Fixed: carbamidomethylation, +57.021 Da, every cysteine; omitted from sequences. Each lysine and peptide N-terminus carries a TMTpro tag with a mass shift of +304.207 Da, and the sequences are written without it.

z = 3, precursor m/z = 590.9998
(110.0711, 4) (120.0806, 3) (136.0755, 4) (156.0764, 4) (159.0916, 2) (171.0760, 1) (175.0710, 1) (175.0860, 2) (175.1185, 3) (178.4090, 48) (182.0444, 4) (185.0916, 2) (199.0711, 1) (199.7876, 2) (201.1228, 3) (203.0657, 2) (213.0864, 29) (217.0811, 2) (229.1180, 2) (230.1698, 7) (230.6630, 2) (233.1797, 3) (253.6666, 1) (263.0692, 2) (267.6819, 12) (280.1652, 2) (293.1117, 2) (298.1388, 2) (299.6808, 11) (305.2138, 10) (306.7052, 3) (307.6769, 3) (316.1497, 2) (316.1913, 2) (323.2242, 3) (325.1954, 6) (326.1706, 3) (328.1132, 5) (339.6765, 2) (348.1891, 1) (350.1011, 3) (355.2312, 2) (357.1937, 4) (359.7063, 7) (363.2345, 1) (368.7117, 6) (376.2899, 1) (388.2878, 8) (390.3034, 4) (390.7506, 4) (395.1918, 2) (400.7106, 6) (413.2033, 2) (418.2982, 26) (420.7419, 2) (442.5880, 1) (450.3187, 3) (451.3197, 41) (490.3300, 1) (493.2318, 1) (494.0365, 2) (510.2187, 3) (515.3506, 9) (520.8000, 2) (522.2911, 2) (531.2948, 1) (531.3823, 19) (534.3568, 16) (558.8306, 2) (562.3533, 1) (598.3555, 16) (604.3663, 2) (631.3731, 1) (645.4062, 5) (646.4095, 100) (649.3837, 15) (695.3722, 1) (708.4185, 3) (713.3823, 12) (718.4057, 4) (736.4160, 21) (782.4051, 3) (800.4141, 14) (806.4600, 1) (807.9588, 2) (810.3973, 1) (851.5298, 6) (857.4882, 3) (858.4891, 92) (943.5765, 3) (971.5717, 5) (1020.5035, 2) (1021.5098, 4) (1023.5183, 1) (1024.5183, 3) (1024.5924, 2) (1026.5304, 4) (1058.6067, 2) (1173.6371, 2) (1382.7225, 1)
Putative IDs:
1. LLDPDLSDM(ox)K (very strong, 99%)
PTMs: oxidation on M9; Elemental formula: C65[13C]14H133N13[15N]4O25S; Mass error: +2.6 ppm; Cleavages seen: 8 of 9; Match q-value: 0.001; Organism: Homo sapiens; Measured neutral mass: 1769.978 Da
Ion assignments: 175.0710 [internal-SD-CO], 185.0916 [internal-DP-CO], 201.1228 [internal-LS], 203.0657 [internal-SD], 213.0864 [internal-DP], 229.1180 [internal-LD], 263.0692 [internal-DM(ox)], 267.6819 [y2-CH4SO 2+], 298.1388 [internal-DLS-H2O], 299.6808 [y2 2+], 305.2138 [cleaved tag], 316.1497 [internal-DLS], 325.1954 [y3-CH4SO 2+], 326.1706 [internal-LDP], 328.1132 [internal-DPD], 348.1891 [y3-H2O 2+], 350.1011 [internal-SDM(ox)], 357.1937 [y3 2+], 368.7117 [y4-CH4SO 2+], 390.3034 [a1], 400.7106 [y4 2+], 413.2033 [internal-PDLS], 418.2982 [b1], 451.3197 [y1], 531.3823 [b2], 534.3568 [y2-CH4SO], 598.3555 [y2], 646.4095 [b3], 649.3837 [y3-CH4SO], 695.3722 [y3-H2O], 713.3823 [y3], 736.4160 [y4-CH4SO], 782.4051 [y4-H2O], 800.4141 [y4], 858.4891 [b5], 943.5765 [a6], 971.5717 [b6], 1058.6067 [b7], 1173.6371 [b8]

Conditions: The sample originates from Homo sapiens. Experimental condition: strain: HCT116; material: cell lysate; extract: soluble fraction after 48-58 °C heat gradient; multiplexed treatments: water control, O-acetyl-ADP-ribose, ADP-ribose, nicotinamide, NAD, AMP (1 mM each). The proteins underwent trypsin digestion. Instrument: Orbitrap Fusion Lumos, HCD.